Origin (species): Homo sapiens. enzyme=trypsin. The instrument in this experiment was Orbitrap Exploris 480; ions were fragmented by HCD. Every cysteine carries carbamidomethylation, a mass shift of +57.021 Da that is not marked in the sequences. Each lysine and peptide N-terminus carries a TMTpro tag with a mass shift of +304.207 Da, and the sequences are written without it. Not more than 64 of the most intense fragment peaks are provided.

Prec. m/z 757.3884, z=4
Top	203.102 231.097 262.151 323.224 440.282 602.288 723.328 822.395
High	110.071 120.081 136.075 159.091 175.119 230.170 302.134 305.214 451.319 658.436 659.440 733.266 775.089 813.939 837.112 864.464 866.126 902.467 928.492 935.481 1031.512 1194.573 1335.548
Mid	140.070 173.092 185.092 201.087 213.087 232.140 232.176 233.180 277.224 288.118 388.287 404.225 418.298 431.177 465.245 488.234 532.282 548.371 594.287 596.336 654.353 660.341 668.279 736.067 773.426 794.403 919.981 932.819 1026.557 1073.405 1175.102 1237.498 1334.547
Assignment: TEAESWYQTKYEELQQTAGR (0.99)
Mods: only the fixed ones; Elemental formula: C121[13C]14H206N30[15N]4O44; Bond coverage: 12 of 19; Source protein: Keratin, type II cytoskeletal 5 (KRT5, P13647); Residues: 355-374; Organism: Homo sapiens
Annotated peaks: 305.214 intact tag | 928.492 y13++ | 175.119 y1 | 864.464 y12++ | 159.091 Imm-W | 813.939 y11++ | 1031.512 y9 | 1194.573 y10 | 902.467 y8 | 136.075 Imm-Y | 773.426 y7 | 919.981 y13-NH3++ | 532.282 y5 | 404.225 y4 | 232.140 y2 | 660.341 y6 | 288.118 internal AES | 1175.102 b14-H2O++